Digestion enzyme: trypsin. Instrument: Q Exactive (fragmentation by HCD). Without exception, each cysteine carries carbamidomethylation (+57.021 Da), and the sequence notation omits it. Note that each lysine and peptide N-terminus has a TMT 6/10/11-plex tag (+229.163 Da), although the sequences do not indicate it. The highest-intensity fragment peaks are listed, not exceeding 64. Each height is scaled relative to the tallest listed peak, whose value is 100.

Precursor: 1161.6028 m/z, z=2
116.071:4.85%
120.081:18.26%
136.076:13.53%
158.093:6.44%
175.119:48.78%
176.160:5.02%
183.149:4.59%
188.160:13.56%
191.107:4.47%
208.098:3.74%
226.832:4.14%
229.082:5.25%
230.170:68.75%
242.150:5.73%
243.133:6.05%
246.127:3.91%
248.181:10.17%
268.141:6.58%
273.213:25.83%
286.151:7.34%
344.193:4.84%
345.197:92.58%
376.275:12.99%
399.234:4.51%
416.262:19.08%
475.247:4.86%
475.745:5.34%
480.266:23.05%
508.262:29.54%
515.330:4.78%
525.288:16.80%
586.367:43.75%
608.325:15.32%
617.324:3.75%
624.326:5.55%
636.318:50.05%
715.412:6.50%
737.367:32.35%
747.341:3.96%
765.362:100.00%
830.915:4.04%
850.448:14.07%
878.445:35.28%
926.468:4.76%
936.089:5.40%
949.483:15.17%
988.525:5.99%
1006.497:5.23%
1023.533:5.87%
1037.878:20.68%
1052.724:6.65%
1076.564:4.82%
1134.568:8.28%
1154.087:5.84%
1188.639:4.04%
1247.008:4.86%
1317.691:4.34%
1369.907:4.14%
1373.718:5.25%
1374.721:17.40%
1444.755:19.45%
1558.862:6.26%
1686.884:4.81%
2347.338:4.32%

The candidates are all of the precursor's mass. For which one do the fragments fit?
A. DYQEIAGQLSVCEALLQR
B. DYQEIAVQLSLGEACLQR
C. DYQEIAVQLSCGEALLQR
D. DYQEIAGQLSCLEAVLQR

(D)

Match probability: 99%
Interpreted peaks: 175.119 y1, 416.262 y3, 515.330 y4, 586.367 y5, 715.412 y6, 988.525 y8, 1188.639 y10, 1373.718 y12, 1444.755 y13, 1686.884 y15, 345.197 b1, 508.262 b2, 636.318 b3, 765.362 b4, 878.445 b5, 949.483 b6, 1006.497 b7, 1134.568 b8, 158.093 y1-NH3, 286.151 y2-NH3, 399.234 y3-NH3, 480.266 a2, 608.325 a3, 737.367 a4, 850.448 a5, 242.150 QL internal, 243.133 EI internal, 136.076 immonium Y, 230.170 cleaved tag